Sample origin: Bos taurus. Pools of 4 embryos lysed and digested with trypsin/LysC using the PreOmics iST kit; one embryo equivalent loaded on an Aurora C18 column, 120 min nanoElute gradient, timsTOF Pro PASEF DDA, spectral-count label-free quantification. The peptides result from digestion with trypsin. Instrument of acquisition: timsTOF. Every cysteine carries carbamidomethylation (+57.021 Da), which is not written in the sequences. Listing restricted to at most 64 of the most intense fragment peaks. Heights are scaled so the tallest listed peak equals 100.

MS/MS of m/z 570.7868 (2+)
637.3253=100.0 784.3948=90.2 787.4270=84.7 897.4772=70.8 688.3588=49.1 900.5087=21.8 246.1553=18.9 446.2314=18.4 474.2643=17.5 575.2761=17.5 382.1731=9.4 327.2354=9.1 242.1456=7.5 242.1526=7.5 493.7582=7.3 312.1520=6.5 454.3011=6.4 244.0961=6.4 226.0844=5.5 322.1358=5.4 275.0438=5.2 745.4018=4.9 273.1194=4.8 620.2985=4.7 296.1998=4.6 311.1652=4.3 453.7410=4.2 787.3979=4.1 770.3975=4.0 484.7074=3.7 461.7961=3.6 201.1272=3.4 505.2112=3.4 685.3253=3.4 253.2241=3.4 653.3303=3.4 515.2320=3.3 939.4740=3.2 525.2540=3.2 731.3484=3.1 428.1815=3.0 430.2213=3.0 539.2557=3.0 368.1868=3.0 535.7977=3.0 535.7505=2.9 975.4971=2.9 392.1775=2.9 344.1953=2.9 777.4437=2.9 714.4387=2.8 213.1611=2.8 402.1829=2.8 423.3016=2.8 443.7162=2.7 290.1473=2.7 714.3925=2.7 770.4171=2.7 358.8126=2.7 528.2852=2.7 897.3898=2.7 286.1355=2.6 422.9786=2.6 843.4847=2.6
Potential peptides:
* DQLFYLDAR | almost certain
Monoisotopic mass: 1139.5611 Da
Matched intensity: 44%
Order taken from the database: D1-Q2, L6-D7, A8-R9
Fragment matches:
| m/z | ion |
|---|---|
| 246.1553 | y2 |
| 474.2643 | y4 |
| 637.3253 | y5 |
| 784.3948 | y6 |
| 897.4772 | y7 |
| 620.2985 | y5-NH3 |
| 226.0844 | b2-H2O |
| 392.1775 | YLD internal |